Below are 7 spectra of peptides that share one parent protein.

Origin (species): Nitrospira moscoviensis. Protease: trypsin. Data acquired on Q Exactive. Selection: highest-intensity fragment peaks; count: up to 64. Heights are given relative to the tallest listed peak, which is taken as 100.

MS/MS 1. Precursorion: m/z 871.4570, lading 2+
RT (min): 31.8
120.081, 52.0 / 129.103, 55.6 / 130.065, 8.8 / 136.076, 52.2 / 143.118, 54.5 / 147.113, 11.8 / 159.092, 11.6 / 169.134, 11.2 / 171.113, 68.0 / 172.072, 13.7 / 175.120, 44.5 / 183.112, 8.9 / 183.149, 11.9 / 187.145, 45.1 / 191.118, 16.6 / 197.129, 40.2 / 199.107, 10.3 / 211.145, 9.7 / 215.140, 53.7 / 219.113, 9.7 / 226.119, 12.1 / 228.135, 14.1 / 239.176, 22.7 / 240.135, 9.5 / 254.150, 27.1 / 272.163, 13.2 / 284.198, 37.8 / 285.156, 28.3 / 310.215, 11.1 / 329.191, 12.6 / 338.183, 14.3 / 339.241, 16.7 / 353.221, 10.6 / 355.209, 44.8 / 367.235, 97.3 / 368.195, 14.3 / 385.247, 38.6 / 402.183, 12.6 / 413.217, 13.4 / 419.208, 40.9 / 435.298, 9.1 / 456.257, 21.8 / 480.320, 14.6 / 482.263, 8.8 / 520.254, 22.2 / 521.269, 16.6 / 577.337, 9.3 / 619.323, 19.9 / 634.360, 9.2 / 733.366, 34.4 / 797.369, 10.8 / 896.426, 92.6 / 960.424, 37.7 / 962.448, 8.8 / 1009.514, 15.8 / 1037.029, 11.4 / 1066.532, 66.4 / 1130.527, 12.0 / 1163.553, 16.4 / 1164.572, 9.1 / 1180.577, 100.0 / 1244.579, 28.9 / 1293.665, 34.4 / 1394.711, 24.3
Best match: GLLTINGIYNYTPM(ox)R [0.99]
Peak labels: 136.076: Y immonium | 143.118: a2 | 171.113: b2 | 175.120: y1 | 284.198: b3 | 285.156: internal ING | 355.209: y3-CH4SO | 367.235: b4-H2O | 385.247: b4 | 402.183: y3-NH3 | 419.208: y3 | 456.257: y4-CH4SO | 480.320: b5-H2O | 520.254: y4 | 619.323: y5-CH4SO | 733.366: y6-CH4SO | 797.369: y6 | 896.426: y7-CH4SO | 960.424: y7 | 1009.514: y8-CH4SO | 1066.532: y9-CH4SO | 1130.527: y9 | 1180.577: y10-CH4SO | 1244.579: y10 | 1293.665: y11-CH4SO | 1394.711: y12-CH4SO

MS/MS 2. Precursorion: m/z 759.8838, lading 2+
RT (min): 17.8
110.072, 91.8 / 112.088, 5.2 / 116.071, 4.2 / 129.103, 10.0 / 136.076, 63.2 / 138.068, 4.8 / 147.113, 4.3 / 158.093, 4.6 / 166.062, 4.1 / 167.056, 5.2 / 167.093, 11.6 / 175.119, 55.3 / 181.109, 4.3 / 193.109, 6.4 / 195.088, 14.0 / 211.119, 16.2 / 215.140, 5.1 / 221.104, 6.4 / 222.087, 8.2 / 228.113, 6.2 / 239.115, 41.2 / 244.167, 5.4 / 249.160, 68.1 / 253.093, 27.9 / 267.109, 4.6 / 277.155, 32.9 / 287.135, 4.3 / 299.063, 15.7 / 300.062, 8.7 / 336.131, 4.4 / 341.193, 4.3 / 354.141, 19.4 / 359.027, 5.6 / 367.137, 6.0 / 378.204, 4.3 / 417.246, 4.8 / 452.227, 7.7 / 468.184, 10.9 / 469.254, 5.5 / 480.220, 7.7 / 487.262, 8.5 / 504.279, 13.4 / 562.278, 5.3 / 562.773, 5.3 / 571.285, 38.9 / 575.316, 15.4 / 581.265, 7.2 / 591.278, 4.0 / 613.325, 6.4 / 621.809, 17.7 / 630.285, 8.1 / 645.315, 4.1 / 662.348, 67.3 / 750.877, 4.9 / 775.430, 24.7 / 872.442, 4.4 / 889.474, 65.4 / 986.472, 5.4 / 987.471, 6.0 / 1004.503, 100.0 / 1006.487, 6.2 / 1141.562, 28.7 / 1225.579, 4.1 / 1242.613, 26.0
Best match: YLTHDNISASLER [0.99]
Peak labels: 110.072: H immonium | 112.088: R-NH3 immonium | 136.076: Y immonium | 158.093: y1-NH3 | 175.119: y1 | 211.119: internal TH-CO | 215.140: internal LT | 221.104: internal TH-H2O | 239.115: internal TH | 249.160: a2 | 253.093: internal HD | 277.155: b2 | 287.135: y2-NH3 | 336.131: internal THD-H2O | 354.141: internal THD | 367.137: internal HDN | 378.204: b3 | 417.246: y3 | 468.184: internal THDN | 480.220: internal HDNI | 504.279: y4 | 562.278: y10-H2O(2+) | 562.773: y10-NH3(2+) | 571.285: y10(2+) | 575.316: y5 | 621.809: y11(2+) | 630.285: b5 | 662.348: y6 | 750.877: precursor-H2O(2+) | 775.430: y7 | 872.442: y8-NH3 | 889.474: y8 | 987.471: y9-NH3 | 1004.503: y9 | 1141.562: y10 | 1225.579: y11-NH3 | 1242.613: y11

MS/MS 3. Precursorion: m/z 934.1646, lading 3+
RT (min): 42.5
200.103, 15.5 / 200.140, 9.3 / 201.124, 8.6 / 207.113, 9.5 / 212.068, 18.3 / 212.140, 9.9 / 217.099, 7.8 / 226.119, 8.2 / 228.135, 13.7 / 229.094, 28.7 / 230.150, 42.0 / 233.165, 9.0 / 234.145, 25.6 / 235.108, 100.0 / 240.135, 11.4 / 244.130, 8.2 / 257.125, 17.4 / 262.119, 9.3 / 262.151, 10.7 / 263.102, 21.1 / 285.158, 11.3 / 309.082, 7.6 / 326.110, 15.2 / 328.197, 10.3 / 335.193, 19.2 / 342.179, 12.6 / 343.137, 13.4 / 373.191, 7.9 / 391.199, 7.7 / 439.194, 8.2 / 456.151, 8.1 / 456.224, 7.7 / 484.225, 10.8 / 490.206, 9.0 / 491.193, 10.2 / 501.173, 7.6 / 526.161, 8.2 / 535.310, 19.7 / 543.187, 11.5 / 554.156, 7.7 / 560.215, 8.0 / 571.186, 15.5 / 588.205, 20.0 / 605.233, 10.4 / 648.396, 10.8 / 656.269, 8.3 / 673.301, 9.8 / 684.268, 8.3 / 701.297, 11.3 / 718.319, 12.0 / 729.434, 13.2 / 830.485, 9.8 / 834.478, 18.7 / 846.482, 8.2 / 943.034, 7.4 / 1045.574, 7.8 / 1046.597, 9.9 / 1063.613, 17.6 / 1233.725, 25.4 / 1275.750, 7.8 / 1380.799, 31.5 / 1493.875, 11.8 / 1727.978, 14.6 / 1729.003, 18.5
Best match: DFNNNLAQGVSFIFGITKWLSLTKS [0.99]
Peak labels: 200.103: internal AQ | 200.140: internal NL-CO | 201.124: internal LS | 212.140: internal TK-H2O | 226.119: internal GVS-H2O | 228.135: internal NL | 229.094: internal NN | 230.150: internal TK | 234.145: y2 | 235.108: a2 | 244.130: internal GVS | 257.125: internal AQG | 262.119: internal FN | 263.102: b2 | 285.158: internal QGV | 335.193: y3 | 342.179: internal NNL | 343.137: internal NNN | 391.199: internal GVSF | 456.224: internal NNNL | 490.206: internal FNNN | 491.193: b4 | 535.310: y5 | 588.205: b5-NH3 | 605.233: b5 | 648.396: y6 | 701.297: b6-NH3 | 718.319: b6 | 834.478: y7 | 1046.597: y9-NH3 | 1063.613: y9 | 1233.725: y11 | 1380.799: y12 | 1493.875: y13 | 1727.978: y15

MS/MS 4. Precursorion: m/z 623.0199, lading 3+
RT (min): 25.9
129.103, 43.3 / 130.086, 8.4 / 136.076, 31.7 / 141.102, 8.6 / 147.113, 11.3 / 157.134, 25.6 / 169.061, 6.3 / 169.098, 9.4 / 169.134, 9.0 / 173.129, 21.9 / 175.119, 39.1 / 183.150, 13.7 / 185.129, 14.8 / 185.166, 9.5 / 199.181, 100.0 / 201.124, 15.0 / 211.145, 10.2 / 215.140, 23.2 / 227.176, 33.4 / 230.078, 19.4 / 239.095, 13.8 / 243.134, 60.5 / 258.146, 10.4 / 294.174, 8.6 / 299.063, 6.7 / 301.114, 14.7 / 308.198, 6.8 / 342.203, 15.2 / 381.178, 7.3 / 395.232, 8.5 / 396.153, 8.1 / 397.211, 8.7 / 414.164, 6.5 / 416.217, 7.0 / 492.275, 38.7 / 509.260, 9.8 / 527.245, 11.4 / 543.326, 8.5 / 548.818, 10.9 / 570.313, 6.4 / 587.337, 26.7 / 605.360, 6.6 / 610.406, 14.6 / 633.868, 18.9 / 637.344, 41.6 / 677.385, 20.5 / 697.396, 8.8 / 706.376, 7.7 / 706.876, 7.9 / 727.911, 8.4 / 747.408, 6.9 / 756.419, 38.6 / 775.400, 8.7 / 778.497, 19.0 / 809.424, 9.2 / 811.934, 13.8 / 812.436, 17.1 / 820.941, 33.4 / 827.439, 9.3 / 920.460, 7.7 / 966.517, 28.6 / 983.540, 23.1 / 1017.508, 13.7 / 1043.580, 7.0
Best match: LLEGTSGIIPAIDQAGRR [0.99]
Peak labels: 141.102: internal PA-CO | 157.134: internal AI-CO | 169.098: internal PA | 175.119: y1 | 183.150: internal IP-CO | 185.129: internal AI | 199.181: a2 | 211.145: internal IP | 215.140: internal LE-CO | 227.176: b2 | 243.134: internal LE | 258.146: internal SGI | 294.174: y5(2+) | 395.232: b4-H2O | 397.211: internal PAID | 492.275: y9(2+) | 548.818: y10(2+) | 570.313: y5-NH3 | 587.337: y5 | 605.360: y11(2+) | 633.868: y12(2+) | 677.385: y13(2+) | 727.911: y14(2+) | 747.408: y15-H2O(2+) | 756.419: y15(2+) | 811.934: y16-H2O(2+) | 812.436: y16-H2O(2+) M+1 | 820.941: y16(2+) | 966.517: y9-NH3 | 983.540: y9

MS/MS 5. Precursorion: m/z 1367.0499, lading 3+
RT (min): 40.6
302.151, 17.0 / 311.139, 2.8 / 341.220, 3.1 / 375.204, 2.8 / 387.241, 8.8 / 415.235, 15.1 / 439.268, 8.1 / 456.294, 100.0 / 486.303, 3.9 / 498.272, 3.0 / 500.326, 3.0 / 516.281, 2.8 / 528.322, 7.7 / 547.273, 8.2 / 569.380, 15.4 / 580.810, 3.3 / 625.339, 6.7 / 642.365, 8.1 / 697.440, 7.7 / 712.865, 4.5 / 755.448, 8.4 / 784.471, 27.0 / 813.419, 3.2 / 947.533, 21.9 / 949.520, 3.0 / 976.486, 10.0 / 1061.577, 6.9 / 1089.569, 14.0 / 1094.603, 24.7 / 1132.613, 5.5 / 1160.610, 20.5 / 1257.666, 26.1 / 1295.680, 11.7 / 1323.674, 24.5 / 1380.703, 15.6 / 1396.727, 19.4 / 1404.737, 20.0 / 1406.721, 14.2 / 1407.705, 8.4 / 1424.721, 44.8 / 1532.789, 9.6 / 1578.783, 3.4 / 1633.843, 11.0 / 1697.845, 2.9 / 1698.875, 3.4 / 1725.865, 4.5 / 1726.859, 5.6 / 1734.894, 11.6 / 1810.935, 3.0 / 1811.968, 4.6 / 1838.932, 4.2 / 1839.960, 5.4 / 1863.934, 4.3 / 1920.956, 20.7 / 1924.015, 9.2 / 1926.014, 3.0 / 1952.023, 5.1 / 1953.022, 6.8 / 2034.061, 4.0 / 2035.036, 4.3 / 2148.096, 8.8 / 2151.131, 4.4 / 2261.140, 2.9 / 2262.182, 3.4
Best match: RVPNTGSTYLAYTPGFLINLGETTQFYFYSQIPIAR [0.90]
Peak labels: 302.151: internal PGF | 311.139: internal FY | 341.220: internal LIN | 415.235: internal PGFL | 439.268: y4-NH3 | 456.294: y4 | 528.322: internal PGFLI | 569.380: y5 | 580.810: b11(2+) | 625.339: b6 | 642.365: internal PGFLIN | 697.440: y6 | 712.865: b13(2+) | 784.471: y7 | 813.419: b8 | 947.533: y8 | 976.486: b9 | 1061.577: a10 | 1089.569: b10 | 1094.603: y9 | 1132.613: a11 | 1160.610: b11 | 1257.666: y10 | 1295.680: a12 | 1323.674: b12 | 1396.727: a13 | 1404.737: y11 | 1406.721: b13-H2O | 1407.705: b13-NH3 | 1424.721: b13 | 1532.789: y12 | 1578.783: b15 | 1633.843: y13 | 1725.865: b16 | 1726.859: b16 M+1 | 1734.894: y14 | 1863.934: y15 | 1920.956: y16 | 1952.023: b18 | 1953.022: b18 M+1 | 2148.096: y18

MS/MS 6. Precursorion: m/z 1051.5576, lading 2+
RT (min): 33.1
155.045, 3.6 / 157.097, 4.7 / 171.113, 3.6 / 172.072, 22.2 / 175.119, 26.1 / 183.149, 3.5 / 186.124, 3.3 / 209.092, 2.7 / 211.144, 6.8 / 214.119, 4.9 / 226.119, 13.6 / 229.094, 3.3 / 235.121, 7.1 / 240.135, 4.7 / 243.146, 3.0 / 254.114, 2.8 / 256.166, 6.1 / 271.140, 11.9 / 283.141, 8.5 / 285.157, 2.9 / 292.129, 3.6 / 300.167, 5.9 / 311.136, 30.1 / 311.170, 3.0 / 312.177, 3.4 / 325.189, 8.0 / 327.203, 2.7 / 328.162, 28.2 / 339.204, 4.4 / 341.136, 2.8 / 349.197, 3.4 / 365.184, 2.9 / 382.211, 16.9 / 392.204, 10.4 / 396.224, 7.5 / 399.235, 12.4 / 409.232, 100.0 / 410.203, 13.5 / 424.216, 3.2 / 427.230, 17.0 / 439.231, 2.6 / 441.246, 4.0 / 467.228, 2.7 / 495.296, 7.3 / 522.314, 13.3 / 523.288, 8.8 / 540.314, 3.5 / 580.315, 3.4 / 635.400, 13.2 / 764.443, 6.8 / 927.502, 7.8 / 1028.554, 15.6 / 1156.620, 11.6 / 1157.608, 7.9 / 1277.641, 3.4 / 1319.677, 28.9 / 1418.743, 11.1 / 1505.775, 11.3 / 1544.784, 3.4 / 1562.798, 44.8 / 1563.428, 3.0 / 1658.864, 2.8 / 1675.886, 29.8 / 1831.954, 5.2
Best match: GNVGVIGSVYQTYELIPHR [0.98]
Peak labels: 155.045: b2-NH3 | 157.097: internal VG | 171.113: internal IG | 172.072: b2 | 175.119: y1 | 183.149: internal IP-CO | 186.124: internal NV-CO | 211.144: internal IP | 214.119: internal NV | 235.121: internal PH | 243.146: a3 | 254.114: b3-NH3 | 256.166: internal VGV | 271.140: b3 | 292.129: internal YQ | 300.167: a4 | 311.136: b4-NH3 | 312.177: y2 | 327.203: internal GVIG | 328.162: b4 | 392.204: y3-NH3 | 399.235: a5 | 409.232: y3 | 410.203: b5-NH3 | 427.230: b5 | 522.314: y4 | 523.288: b6-NH3 | 540.314: b6 | 580.315: b7-NH3 | 635.400: y5 | 764.443: y6 | 927.502: y7 | 1028.554: y8 | 1156.620: y9 | 1319.677: y10 | 1418.743: y11 | 1505.775: y12 | 1544.784: y13-H2O | 1562.798: y13 | 1658.864: y14-NH3 | 1675.886: y14

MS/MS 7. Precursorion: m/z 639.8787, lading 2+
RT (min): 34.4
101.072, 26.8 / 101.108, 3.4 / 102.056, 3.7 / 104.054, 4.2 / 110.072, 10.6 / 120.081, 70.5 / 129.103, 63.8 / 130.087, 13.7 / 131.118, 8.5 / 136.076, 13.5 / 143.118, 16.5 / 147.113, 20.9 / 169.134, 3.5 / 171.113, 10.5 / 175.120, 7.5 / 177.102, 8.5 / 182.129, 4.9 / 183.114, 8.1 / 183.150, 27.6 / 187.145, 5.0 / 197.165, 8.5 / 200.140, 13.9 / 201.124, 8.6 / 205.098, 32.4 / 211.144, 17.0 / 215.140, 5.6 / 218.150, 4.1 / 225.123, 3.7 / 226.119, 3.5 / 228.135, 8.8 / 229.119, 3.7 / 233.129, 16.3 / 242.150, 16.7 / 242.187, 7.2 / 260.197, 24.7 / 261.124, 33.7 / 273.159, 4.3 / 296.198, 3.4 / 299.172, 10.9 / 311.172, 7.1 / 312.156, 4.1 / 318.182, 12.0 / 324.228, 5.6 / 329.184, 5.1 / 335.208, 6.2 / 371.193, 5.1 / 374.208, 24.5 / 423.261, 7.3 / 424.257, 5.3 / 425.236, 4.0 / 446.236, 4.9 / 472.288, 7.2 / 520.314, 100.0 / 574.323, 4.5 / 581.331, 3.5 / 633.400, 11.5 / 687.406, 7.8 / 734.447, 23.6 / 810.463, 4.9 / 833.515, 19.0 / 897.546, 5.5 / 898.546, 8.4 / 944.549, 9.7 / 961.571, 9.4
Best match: FGIQVTLPYLK [0.99]
Peak labels: 101.072: Q immonium | 101.108: K immonium | 120.081: F immonium | 129.103: y1-H2O | 130.087: y1-NH3 | 136.076: Y immonium | 143.118: internal GI-CO | 147.113: y1 | 171.113: internal GI | 177.102: a2 | 183.114: internal VT-H2O | 183.150: internal LP-CO | 187.145: internal TL-CO | 200.140: internal QV-CO | 201.124: internal VT | 205.098: b2 | 211.144: internal LP | 215.140: internal TL | 228.135: internal QV | 233.129: internal PY-CO | 242.150: internal IQ | 242.187: y2-H2O | 260.197: y2 | 261.124: internal PY | 299.172: internal GIQ | 311.172: internal QVT-H2O | 318.182: b3 | 329.184: internal QVT | 374.208: internal LPY | 423.261: y3 | 446.236: b4 | 472.288: y8-H2O(2+) | 520.314: y4 | 633.400: y5 | 734.447: y6 | 833.515: y7 | 944.549: y8-NH3 | 961.571: y8

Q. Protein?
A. Transporter (NITMOv2_1616, A0A0K2GAS0).

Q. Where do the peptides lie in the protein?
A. GLLTINGIYNYTPMR (48-62), LLEGTSGIIPAIDQAGRR (63-80), FGIQVTLPYLK (108-118), GNVGVIGSVYQTYELIPHR (197-215), YLTHDNISASLER (264-276), RVPNTGSTYLAYTPGFLINLGETTQFYFYSQIPIAR (301-336), DFNNNLAQGVSFIFGITKWLSLTKS (337-361).

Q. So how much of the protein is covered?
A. A total of 137 of 361 residues (38%).